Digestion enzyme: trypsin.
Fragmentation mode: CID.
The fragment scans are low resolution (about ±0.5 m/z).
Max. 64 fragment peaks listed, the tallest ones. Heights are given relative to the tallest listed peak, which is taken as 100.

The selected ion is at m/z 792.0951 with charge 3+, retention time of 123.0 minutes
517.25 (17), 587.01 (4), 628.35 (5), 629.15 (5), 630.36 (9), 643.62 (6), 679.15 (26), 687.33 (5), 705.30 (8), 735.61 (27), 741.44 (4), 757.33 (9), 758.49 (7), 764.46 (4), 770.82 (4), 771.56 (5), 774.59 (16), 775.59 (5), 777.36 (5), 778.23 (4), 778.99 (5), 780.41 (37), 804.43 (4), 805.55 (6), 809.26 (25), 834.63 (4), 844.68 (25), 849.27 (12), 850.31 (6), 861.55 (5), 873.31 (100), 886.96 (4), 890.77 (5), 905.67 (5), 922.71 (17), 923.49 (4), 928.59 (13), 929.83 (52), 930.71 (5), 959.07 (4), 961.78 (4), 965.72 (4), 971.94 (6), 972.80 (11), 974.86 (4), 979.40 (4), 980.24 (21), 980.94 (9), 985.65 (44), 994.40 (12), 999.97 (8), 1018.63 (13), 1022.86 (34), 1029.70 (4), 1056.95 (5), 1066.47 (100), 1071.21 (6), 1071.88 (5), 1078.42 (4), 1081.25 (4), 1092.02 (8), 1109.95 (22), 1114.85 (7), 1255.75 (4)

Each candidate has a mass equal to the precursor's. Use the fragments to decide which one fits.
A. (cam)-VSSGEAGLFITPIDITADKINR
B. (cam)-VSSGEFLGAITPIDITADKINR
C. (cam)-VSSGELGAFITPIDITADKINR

C. Count the b and y ions that match: 15 for A, 16 for B and 19 for C.

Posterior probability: 0.85
Ions assigned: y11 1255.75, y12^2 679.15, y13^2 735.61, y14^2 809.26, y15^2 844.68, y16^2 873.31, y17^2 929.83, y18^2 994.40, y19^2 1022.86, y20^2 1066.47, y21^2 1109.95, b5 517.25, b6 630.36, b7 687.33, b9 905.67, b10 1018.63